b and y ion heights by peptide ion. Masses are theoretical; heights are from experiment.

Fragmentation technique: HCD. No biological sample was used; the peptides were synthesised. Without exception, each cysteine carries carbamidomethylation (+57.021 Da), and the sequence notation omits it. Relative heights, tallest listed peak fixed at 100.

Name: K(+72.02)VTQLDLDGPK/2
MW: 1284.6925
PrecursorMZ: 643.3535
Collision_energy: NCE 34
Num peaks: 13
147.113 8 y1
244.166 7 y2
300.192 18 b2
301.187 47 y3
401.239 12 b3
416.214 13 y4
529.298 16 y5
642.382 1 b5
644.325 20 y6
757.409 23 y7
885.468 11 y8
986.515 100 y9
1085.584 13 y10

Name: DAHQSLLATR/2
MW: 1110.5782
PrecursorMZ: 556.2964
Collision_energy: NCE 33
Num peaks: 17
175.119 21 y1
187.071 2 b2
276.167 5 y2
324.130 42 b3
347.204 12 y3
394.735 1 y7++
452.189 13 b4
460.288 12 y4
463.264 59 y8++
498.783 7 y9++
539.221 6 b5
573.372 17 y5
652.305 4 b6
660.404 79 y6
765.389 3 b7
788.462 100 y7
925.521 6 y8

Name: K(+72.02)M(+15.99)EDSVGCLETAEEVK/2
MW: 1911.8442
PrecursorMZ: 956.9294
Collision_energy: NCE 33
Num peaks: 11
147.113 50 y1
246.181 54 y2
348.159 100 b2
477.201 37 b3
504.266 60 y4
575.304 56 y5
592.228 56 b4
676.351 74 y6
805.394 58 y7
918.478 35 y8
1135.530 27 y10

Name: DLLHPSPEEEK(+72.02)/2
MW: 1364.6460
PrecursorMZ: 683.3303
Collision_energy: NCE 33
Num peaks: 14
110.071 50 immonium H
219.134 12 y1
229.118 22 b2
342.202 2 b3
444.203 2 y7++
477.219 9 y3
479.261 22 b4
512.733 24 y8++
569.275 4 y9++
703.314 33 y5
790.346 11 y6
887.399 100 y7
889.441 8 b8
1024.458 14 y8

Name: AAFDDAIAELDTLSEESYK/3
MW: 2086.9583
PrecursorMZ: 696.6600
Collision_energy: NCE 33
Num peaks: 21
143.081 13 b2
147.113 10 y1
290.150 4 b3
310.176 15 y2
397.208 28 y3
405.177 8 b4
520.204 14 b5
526.251 22 y4
591.241 26 b6
655.293 20 y5
704.325 17 b7
742.325 100 y6
775.362 9 b8
855.409 32 y7
904.405 9 b9
956.457 30 y8
1017.489 1 b10
1071.484 37 y9
1184.568 13 y10
1313.611 6 y11
1384.648 9 y12

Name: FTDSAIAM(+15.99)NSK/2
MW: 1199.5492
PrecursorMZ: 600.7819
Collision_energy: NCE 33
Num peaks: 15
147.113 13 y1
234.145 8 y2
249.123 51 b2
340.176 2 y6++
348.188 25 y3
364.150 14 b3
451.182 6 b4
495.223 31 y4
522.219 7 b5
566.260 100 y5
679.344 72 y6
750.381 35 y7
837.413 47 y8
952.440 92 y9
1053.488 27 y10

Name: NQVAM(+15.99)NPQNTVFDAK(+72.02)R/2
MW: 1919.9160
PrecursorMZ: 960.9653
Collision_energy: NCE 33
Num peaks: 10
175.119 50 y1
243.109 22 b2
342.177 23 b3
375.235 23 y2
446.272 100 y3
561.299 50 y4
708.367 75 y5
807.436 33 y6
908.484 47 y7
1022.527 44 y8

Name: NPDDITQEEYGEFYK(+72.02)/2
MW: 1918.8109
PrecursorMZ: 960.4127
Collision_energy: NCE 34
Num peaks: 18
212.103 36 b2
327.130 10 b3
442.157 90 b4
555.241 17 b5
656.289 5 b6
658.308 17 y4
715.330 53 y5
784.347 8 b7
878.393 63 y6
903.391 7 y14++
1007.436 38 y7
1042.432 4 b9
1136.478 42 y8
1264.537 21 y9
1365.584 100 y10
1478.669 14 y11
1593.696 13 y12
1708.722 9 y13